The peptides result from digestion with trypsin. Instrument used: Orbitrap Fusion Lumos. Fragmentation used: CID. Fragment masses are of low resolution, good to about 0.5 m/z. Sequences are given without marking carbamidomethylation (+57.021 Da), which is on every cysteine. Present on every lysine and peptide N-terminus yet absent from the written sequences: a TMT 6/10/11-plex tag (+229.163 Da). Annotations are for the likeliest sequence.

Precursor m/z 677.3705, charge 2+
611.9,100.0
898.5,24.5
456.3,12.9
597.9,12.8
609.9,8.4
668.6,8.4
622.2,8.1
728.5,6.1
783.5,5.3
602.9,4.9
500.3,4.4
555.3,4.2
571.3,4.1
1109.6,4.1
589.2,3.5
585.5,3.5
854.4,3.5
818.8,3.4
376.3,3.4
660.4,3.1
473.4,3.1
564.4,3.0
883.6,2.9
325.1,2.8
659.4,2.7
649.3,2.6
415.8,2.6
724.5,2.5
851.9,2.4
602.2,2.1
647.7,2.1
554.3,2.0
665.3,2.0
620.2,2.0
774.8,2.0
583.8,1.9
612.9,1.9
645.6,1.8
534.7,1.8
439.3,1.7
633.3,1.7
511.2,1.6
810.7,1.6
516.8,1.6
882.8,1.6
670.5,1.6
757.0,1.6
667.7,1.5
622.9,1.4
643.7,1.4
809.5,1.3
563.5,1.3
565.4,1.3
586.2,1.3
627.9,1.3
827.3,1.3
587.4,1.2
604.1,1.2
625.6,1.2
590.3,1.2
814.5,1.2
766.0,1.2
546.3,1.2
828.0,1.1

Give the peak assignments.
456.3 (y4), 571.3 (y5 +D), 854.4 (y7 +PW), 500.3 (b3 +VGN), 783.5 (b5 +PW), 898.5 (b6 +D), 1109.6 (b8 +PN), 554.3 (y5-NH3), 668.6 (precursor-H2O++)

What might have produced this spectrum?
VGNPWDPNIL
Certainty: very high, 99%